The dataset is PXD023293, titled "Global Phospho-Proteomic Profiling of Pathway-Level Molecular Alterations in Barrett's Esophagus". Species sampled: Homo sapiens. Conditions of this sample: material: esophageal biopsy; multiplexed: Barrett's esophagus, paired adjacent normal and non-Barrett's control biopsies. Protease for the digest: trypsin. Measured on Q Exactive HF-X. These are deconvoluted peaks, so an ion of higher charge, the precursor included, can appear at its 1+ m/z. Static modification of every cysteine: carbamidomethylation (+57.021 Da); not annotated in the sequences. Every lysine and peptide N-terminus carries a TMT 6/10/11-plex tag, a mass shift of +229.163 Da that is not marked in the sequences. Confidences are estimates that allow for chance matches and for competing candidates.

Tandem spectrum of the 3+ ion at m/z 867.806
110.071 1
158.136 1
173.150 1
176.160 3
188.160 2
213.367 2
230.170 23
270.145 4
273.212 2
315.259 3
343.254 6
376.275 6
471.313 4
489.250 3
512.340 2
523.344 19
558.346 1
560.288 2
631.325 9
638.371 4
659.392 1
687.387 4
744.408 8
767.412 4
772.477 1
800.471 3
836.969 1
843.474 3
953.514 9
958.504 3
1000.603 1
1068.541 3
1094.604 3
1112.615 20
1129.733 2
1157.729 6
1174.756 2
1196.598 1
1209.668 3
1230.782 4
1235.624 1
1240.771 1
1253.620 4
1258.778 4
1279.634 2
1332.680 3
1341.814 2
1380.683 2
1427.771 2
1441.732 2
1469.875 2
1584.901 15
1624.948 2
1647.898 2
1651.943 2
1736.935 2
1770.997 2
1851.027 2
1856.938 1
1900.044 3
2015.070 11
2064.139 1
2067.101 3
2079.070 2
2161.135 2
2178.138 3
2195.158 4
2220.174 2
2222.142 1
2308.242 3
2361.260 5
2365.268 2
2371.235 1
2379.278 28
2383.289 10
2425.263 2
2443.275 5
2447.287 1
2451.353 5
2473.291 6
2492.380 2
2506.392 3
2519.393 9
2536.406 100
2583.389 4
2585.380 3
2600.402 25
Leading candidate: LQSELKTM[+15.9949]QDSVEDFK
Estimated confidence: 0.99
Elemental formula: C105[13C]12H192N23[15N]3O37S; Theoretical neutral mass: 2600.3976 Da; Share of listed intensity explained: 33%; Cleavages seen: 14 of 15; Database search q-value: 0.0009
Fragment assignments:
whole tag 230.17
y2+ 523.34
b10-CH4SO+ 1584.90
b14-CH4SO+ 2015.07
y6+ 953.51
b1+ 343.25
y1+ 376.28
b6+ 1157.73
b7+ 1258.78
y15-CH4SO+ 2195.16
b4+ 687.39
b2+ 471.31
y3+ 638.37
y4+ 767.41
a7+ 1230.78
a1+ 315.26
b13-CH4SO+ 1900.04
b5+ 800.47
y14-CH4SO+ 2067.10
y7+ 1068.54
y9-CH4SO+ 1279.63
b8-CH4SO+ 1341.81
b9-CH4SO+ 1469.88
b14+ 2079.07
y10-CH4SO+ 1380.68
b12-CH4SO+ 1771.00
a6+ 1129.73
y12-CH4SO+ 1851.03
a4+ 659.39
y8+ 1196.60
b3+ 558.35
a5+ 772.48
b7-H2O+ 1240.77